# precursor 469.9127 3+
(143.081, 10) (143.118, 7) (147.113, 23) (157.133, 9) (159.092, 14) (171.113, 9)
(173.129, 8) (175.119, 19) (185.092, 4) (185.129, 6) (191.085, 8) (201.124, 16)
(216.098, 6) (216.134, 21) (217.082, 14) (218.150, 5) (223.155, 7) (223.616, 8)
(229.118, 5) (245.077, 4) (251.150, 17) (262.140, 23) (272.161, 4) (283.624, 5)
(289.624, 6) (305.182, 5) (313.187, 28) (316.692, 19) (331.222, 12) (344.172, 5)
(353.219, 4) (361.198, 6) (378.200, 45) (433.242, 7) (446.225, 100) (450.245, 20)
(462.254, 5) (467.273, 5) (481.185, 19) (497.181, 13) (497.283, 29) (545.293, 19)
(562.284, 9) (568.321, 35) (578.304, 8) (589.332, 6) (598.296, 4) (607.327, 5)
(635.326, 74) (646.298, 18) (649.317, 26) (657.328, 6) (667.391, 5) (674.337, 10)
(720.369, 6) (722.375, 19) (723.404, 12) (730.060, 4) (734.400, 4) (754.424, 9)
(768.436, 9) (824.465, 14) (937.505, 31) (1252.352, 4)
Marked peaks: 262.140 y2 +KD; 446.225 y4 +PS; 223.616 y4²⁺; 545.293 y5 +V; 674.337 y6 +E; 251.150 b2 +HL; 450.245 b4 +QA; 578.304 b5 +Q; 635.326 b6 +G; 734.400 b7 +V; 378.200 y7-H2O²⁺; 361.198 b3-H2O; 223.155 a2; 607.327 a6; 313.187 internal-LQA
Plausible peptides: {"HLQAQGVEVPSKD": "very high"}
Elemental formula: C60H98N18O21 | Error: +0.6 ppm | Matched intensity: 41% | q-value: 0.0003 | Protein match: Eukaryotic translation initiation factor 5B (Eif5b, Q05D44) | Residues: 424-436 | Organism: Mus musculus | Cleavage: one end was not made by the enzyme | Order not fixed by the main ion series: H1-L2, Q3-A4, P10-S11, K12-D13

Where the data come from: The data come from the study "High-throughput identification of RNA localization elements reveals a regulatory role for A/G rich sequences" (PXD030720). In terms of species, the sample is from Mus musculus. Experimental condition: material: RNA pull-down eluate from differentiated neuronal cell lysate; extract: desthiobiotinylated RNA affinity purification. Digestion enzyme: trypsin. Mass spectrometer used: Q Exactive HF. The software merged each recognised isotope cluster into one peak at charge 1.